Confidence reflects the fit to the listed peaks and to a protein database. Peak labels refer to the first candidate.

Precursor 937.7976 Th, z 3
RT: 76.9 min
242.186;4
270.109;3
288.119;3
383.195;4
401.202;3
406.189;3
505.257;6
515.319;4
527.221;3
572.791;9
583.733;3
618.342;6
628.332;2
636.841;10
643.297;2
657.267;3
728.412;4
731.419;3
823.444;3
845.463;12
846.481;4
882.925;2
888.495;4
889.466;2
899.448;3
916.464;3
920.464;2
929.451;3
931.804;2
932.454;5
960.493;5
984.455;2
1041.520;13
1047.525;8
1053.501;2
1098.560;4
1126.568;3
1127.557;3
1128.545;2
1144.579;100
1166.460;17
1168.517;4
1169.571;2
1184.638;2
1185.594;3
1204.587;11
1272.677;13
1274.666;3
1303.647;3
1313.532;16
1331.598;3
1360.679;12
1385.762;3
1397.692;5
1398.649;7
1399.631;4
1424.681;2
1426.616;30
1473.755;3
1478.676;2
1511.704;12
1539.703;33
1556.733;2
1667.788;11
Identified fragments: 406.189 [y3 +C[Propionamide]GR] | 505.257 [y4 +V] | 618.342 [y5 +I] | 731.419 [y6 +L] | 845.463 [y7 +N] | 960.493 [y8 +D] | 1047.525 [y9 +S] | 1144.579 [y10 +P] | 572.791 [y10++] | 1272.677 [y11 +K] | 636.841 [y11++] | 1385.762 [y12 +I] | 899.448 [y22+++] | 1166.460 [b9] | 583.733 [b9++] | 1313.532 [b10 +F] | 657.267 [b10++] | 1426.616 [b11 +L] | 1539.703 [b12 +I] | 1667.788 [b13 +K] | 882.925 [b14++ +P] | 1126.568 [y10-H2O] | 1127.557 [y10-NH3] | 628.332 [y11-NH3++] | 1511.704 [a12] | 242.186 [internal IK]
Sequence: DTEQYEREDFLIKPSDNLIVC[Propionamide]GR (likely)

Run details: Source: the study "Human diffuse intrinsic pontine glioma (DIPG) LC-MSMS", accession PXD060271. Taxonomy: Homo sapiens. Sample conditions: material: cells; extract: anti-Flag immunoprecipitation. Enzyme used for proteolysis: trypsin. MS instrument: Q Exactive HF | fragmentation: HCD.